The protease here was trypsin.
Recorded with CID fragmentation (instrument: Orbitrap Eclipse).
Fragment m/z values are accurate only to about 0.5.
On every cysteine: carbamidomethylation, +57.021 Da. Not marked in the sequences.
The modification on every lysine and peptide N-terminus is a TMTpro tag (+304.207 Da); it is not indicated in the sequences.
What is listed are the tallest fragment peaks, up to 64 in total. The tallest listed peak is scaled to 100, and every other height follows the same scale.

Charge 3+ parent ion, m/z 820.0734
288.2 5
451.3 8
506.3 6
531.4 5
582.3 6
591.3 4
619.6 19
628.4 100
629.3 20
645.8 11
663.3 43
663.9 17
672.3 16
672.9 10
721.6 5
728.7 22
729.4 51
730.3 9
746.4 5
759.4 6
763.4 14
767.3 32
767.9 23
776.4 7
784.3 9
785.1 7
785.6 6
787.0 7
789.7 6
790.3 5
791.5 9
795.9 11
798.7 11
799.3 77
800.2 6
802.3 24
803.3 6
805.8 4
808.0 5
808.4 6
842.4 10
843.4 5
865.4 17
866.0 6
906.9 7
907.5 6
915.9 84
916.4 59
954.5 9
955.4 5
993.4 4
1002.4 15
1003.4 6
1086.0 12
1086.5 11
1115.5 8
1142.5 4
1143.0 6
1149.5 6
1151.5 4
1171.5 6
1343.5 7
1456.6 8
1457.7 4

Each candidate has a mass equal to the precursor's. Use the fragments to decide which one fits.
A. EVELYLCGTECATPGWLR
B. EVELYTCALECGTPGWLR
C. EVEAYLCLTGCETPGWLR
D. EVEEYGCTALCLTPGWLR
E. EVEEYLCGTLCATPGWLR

Option D.

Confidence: 0.99
Ion assignments: {"288.2": "y2", "531.4": "y4", "628.4": "y5", "729.4": "y6", "842.4": "y7", "1002.4": "y8", "1115.5": "y9", "791.5": "b4", "1171.5": "b7", "1343.5": "b9", "672.3": "b9^2+", "1456.6": "b10", "728.7": "b10^2+", "865.4": "b12^2+", "915.9": "b13^2+", "1086.0": "b16^2+", "1142.5": "b17^2+", "663.3": "b9-H2O^2+", "906.9": "b13-H2O^2+", "763.4": "a4", "954.5": "b5 or y16-H2O^2+", "629.3": "y5 isotope", "730.3": "y6 isotope", "843.4": "y7 isotope", "1003.4": "y8 isotope", "1457.7": "b10 isotope"}